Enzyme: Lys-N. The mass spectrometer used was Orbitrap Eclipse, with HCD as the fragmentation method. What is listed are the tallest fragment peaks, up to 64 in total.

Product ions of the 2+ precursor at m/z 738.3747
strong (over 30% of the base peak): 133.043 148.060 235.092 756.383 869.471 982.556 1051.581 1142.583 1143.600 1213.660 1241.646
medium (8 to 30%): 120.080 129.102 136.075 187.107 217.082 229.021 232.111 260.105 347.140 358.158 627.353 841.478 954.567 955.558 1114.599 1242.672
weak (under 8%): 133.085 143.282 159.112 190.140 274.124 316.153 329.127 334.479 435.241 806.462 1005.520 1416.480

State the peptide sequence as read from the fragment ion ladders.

Precursor m/z 738.3747, charge 2+, neutral mass 1474.735 Da.

y ladder from the C-terminus, baseline water + proton = 19.018:
y1 148.060: +129.042 = E
y2 235.092: +87.032 = S
y 1005.520: +770.428 = a gap of unknown composition
The whole peptide (MH+) lies 470.22 above the last y ion, matching a gap of unknown composition

b ladder as read from the N-terminus, with a proton (1.007) as the base:
b 358.158: +357.151 = a gap of unknown composition
b 627.353: +269.195 = a gap, perhaps L/I + R
b 756.383: +129.030 = E
b 869.471: +113.088 = L/I
b 982.556: +113.085 = L/I
b 1142.583: +160.027 = C(+57.02)
b 1241.646: +99.063 = V
Final b -> MH+ less water: 216.09 = a gap, perhaps D + T, or E + S

b 358.158 plus y 1005.520 differs from the neutral mass plus two protons by 113.07 = L/I
b 627.353 plus y 1005.520 differs from the neutral mass plus two protons by 156.12 = R

Result: [357.151 Da]LRELLC(+57.02)VSE, incomplete where a mass is shown. Read L as L or I.

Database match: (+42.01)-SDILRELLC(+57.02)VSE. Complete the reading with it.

Gap 357.151 -> (+42.01)-SDI (357.154)
Calculated mass 1474.734 Da; observed 1474.735 Da.

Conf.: 0.99
Annotation:
| m/z | ion |
|---|---|
| 133.043 | immonium C(cam) |
| 148.060 | y1+ |
| 159.112 | int. VS-CO |
| 187.107 | int. VS |
| 217.082 | a2+ |
| 232.111 | int. C(+57.02)V-CO |
| 235.092 | y2+ |
| 260.105 | int. C(+57.02)V |
| 274.124 | int. LC(+57.02) |
| 316.153 | y3-H2O+ |
| 329.127 | int. C(+57.02)VS-H2O |
| 347.140 | int. C(+57.02)VS |
| 358.158 | b3+ |
| 435.241 | b7++ |
| 627.353 | b5+ |
| 756.383 | b6+ |
| 841.478 | a7+ |
| 869.471 | b7+ |
| 982.556 | b8+ |
| 1005.520 | y8+ |
| 1142.583 | b9+ |
| 1213.660 | y10-H2O+ |
| 1241.646 | b10+ |